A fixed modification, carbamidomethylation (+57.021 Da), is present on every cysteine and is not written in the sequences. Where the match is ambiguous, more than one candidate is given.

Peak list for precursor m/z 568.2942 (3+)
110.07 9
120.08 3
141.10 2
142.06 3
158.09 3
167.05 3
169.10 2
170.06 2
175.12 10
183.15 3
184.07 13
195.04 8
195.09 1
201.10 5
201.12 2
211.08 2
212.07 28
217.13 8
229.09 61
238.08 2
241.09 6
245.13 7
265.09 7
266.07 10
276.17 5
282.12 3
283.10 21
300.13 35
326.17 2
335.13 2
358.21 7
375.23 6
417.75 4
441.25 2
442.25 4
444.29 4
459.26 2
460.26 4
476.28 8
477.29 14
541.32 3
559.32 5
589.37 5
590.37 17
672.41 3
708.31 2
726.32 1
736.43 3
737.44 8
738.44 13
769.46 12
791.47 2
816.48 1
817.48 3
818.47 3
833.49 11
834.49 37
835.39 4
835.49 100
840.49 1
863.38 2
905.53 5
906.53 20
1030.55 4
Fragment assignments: 110.07 = Imm-H | 158.09 = y1-NH3 | 175.12 = y1 | 201.12 = a2 | 444.29 = y4 | 559.32 = y5 | 672.41 = y6 | 708.31 = b6-H2O | 726.32 = b6 | 769.46 = y7 | 835.39 = a7 | 840.49 = y8 | 863.38 = b7
Possible sequences:
* LDHCLSHAPLDLVGR - very likely, 90%
Modifications: only the fixed ones; Elemental formula: C73H119N23O22S; Matched intensity: 10%; Bond coverage: 7 of 14; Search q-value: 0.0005; Protein match: Septin-interacting protein 1 isoform X1 (LOC118278242, A0A9R0DHQ1); Location: 571-585; Protein's organism: Spodoptera frugiperda; Neutral mass: 1701.861 Da; Residues the ladder does not order: L1-S6, L12-G14

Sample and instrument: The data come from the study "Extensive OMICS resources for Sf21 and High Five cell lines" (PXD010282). Organisms in this study: Spodoptera frugiperda and Trichoplusia ni. Sample details: strain: Sf21; material: cells; extract: tryptic peptides, high pH reversed-phase prefractionated; method: MaxQuant Andromeda peak list, HCD FTMS. Peptides were produced with trypsin as the protease. The software merged each recognised isotope cluster into one peak at charge 1.